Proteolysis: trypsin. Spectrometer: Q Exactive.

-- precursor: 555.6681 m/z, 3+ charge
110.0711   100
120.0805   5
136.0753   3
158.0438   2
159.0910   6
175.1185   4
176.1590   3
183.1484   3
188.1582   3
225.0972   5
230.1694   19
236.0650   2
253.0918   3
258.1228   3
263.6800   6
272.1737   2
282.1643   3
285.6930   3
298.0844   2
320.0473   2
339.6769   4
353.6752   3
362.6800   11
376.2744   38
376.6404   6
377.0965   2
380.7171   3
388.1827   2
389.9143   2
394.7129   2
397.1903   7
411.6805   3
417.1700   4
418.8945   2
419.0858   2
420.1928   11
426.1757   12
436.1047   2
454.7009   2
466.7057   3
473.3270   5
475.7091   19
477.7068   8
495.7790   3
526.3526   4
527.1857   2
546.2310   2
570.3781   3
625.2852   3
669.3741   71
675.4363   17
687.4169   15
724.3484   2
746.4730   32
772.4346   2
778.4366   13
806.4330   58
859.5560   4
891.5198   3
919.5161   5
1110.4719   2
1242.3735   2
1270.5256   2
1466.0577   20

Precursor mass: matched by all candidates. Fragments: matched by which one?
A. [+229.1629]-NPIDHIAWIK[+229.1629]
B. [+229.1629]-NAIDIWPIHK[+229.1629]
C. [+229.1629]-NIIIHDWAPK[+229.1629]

Answer: A

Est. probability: 98%
Peak annotations: 110.0711 imm. H, 669.3741 b4+, 806.4330 b5+, 376.2744 y1+, 746.4730 y4+, 230.1694 intact tag, 675.4363 y3+, 778.4366 a5+, 159.0910 imm. W, 225.0972 int. DH-CO, 919.5161 b6+, 526.3526 a3+, 859.5560 y5+, 495.7790 b7++, 891.5198 a6+, 253.0918 int. DH, 258.1228 int. AW, 394.7129 b5-H2O++